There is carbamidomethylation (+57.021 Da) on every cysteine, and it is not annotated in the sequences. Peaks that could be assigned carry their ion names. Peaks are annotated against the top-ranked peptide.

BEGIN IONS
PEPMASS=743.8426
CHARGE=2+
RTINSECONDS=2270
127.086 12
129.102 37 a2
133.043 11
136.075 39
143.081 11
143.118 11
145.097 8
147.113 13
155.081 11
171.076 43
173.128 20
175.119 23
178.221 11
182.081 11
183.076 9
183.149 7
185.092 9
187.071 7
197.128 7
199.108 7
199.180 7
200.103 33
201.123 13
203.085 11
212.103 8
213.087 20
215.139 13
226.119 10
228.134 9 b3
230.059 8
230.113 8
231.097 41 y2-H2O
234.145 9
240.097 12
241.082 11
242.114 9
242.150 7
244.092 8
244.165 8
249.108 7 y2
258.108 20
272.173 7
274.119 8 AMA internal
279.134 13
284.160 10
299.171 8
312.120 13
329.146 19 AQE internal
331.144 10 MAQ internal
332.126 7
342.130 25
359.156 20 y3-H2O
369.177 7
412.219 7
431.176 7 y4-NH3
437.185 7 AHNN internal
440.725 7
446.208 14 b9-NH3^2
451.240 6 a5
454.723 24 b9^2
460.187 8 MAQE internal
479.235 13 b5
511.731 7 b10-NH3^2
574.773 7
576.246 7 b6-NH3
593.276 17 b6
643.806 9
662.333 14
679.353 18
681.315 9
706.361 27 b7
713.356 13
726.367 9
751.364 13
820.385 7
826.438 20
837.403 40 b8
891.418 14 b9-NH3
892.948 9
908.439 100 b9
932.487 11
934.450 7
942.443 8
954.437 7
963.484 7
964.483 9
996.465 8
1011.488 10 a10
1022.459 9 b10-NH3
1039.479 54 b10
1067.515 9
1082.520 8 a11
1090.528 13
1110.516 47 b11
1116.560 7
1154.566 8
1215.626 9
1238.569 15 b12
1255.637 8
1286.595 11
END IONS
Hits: {"GVAHNNLMAMAQET": "near certain"}
Formula: C60H99N19O21S2
Calculated mass: 1485.6704 Da
Error: +0.1 ppm
Cleavages seen: 9 of 13
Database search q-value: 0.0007
Precursor neutral mass: 1485.671 Da
Termini: one end was not made by the enzyme

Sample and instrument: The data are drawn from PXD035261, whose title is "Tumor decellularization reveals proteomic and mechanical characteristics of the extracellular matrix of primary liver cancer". Sample origin: Homo sapiens. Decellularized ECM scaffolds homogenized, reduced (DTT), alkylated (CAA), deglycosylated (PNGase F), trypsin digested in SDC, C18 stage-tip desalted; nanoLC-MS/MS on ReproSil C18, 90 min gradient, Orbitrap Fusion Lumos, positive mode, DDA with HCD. Protease for the digest: trypsin. Instrument and fragmentation method: Orbitrap Fusion Lumos, HCD.